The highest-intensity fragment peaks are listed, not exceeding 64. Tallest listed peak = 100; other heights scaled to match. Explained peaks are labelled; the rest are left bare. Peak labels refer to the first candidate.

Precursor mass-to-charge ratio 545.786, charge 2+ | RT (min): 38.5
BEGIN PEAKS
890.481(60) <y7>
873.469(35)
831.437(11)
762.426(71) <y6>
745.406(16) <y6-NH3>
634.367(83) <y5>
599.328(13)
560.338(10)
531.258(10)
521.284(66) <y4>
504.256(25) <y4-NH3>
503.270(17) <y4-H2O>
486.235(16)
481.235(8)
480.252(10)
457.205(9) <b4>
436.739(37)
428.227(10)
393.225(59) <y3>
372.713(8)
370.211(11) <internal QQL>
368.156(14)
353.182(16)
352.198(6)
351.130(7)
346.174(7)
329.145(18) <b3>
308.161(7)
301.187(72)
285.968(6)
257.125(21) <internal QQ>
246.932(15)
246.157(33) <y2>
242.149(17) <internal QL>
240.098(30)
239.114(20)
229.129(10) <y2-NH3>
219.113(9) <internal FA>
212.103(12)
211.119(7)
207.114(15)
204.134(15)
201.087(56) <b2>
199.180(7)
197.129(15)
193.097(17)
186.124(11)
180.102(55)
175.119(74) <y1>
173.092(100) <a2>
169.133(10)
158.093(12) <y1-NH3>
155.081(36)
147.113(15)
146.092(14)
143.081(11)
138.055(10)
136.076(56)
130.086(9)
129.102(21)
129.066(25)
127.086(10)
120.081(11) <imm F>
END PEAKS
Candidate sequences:
* AEQQLQFAR [99%]
Intensity explained: 51%
Backbone bonds with an ion: 7 of 8
Precursor neutral mass: 1089.557 Da
Stretches of unproven order: A1-E2

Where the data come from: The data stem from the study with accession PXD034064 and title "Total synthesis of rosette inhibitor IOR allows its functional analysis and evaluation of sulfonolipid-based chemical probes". Cleavage enzyme: trypsin.